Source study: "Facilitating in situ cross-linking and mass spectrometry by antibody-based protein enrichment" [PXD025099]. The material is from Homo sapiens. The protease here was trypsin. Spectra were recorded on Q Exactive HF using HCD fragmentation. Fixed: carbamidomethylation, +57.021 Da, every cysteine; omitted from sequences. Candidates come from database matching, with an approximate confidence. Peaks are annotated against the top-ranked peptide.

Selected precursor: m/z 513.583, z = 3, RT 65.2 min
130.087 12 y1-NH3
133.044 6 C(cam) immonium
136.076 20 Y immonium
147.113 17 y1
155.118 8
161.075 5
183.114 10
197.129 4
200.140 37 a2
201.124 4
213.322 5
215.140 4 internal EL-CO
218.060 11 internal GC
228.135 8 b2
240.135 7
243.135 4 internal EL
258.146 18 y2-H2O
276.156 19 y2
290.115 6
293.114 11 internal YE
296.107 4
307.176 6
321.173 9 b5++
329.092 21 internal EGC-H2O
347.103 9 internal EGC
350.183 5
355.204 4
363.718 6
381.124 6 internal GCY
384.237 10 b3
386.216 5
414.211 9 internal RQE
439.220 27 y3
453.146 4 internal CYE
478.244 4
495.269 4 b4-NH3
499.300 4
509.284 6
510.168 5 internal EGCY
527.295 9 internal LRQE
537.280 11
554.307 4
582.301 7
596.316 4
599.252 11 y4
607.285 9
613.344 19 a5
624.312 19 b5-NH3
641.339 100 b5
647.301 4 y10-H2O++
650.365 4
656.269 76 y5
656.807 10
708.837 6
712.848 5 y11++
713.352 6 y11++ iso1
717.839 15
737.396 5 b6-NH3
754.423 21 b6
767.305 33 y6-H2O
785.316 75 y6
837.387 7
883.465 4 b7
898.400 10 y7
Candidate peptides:
#1 NLRQELEGCYEK (confidence 99%)
PTMs: only the fixed ones; Molecular formula: C64H103N19O23S; Matched intensity: 80%; Cleavages seen: 10 of 11; Taxon: Homo sapiens; Neutral mass: 1537.727 Da